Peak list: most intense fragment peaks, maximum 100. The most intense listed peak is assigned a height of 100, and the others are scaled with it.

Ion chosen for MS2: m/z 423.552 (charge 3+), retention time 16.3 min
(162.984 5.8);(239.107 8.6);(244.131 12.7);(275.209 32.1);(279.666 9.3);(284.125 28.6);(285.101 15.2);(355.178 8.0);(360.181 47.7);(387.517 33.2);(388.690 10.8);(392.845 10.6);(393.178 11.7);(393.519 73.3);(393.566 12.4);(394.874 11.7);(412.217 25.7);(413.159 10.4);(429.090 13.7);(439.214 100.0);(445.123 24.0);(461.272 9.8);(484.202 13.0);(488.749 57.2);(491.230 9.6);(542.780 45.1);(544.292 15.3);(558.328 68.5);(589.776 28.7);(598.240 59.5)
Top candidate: HM[Oxidation]QANLPADKK (confident)
Modifications: oxidation on M2
Chemical formula: C53H89N17O17S
Intensity explained: 34%
Cleavages seen: 7 of 10
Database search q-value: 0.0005
Observed mass: 1267.634 Da
Order not fixed by the main ion series: H1-M2, A8-D9
Peak identities: 275.209: y2, 461.272: y4, 558.328: y5, 279.666: y5 2+, 285.101: b2, 413.159: b3, 484.202: b4, 598.240: b5, 284.125: int PAD, 412.217: int PADK

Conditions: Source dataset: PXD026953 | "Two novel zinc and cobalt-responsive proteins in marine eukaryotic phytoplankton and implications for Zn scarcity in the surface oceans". Conditions of this sample: organism: Thalassiosira pseudonana; strain: CCMP1335; material: whole cells; treatment: cobalt added (no zinc); time: log phase; medium: EDTA-buffered trace metal seawater medium. The proteins were cleaved with trypsin. Acquisition instrument: Q Exactive.